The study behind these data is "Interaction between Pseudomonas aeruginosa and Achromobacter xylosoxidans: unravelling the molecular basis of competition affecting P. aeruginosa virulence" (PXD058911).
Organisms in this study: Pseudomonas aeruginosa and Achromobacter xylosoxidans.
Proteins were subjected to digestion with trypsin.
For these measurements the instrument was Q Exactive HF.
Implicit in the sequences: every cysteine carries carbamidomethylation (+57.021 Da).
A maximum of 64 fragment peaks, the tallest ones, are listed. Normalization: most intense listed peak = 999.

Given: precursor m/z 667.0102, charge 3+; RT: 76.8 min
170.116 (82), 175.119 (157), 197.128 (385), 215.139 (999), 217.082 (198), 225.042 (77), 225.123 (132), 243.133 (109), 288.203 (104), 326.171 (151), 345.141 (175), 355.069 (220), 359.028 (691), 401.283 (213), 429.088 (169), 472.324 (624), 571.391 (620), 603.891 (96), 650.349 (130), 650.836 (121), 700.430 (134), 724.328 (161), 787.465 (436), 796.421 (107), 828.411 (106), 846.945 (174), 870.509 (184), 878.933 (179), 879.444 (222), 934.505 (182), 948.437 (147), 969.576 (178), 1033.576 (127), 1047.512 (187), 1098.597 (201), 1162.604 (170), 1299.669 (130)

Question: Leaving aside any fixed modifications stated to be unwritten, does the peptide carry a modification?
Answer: Yes, report deamidation on Q8 and oxidation on M10.

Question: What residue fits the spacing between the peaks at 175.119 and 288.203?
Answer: The observed gap, 113.084, agrees with the residue mass of leucine or isoleucine (L/I), 113.084.

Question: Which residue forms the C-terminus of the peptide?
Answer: R, that is, arginine.

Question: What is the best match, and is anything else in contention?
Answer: EITDQLHQ[Deamidated]VM[Oxidation]SEVALLR
Certainty: 0.98

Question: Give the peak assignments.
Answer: 175.119: y1; 288.203: y2; 401.283: y3; 472.324: y4; 571.391: y5; 700.430: y6; 787.465: y7; 934.505: y8; 1033.576: y9; 1162.604: y10; 1299.669: y11; 650.349: y11++; 828.411: y14++; 878.933: y15++; 243.133: b2; 969.576: y9-CH4SO; 796.421: y14-CH4SO++; 846.945: y15-CH4SO++; 225.123: b2-H2O; 326.171: b3-H2O; 948.437: b8-H2O; 1047.512: b9-H2O; 215.139: a2; 217.082: int TD; 345.141: int TDQ

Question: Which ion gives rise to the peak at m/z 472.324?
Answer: m/z 472.324 corresponds to y4, i.e. the last 4 residues (ALLR), charge 1+.

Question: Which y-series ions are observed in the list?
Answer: y1, y2, y3, y4, y5, y6, y7, y8, y9, y10, y11, y14 and y15.

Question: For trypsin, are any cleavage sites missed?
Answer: None were missed.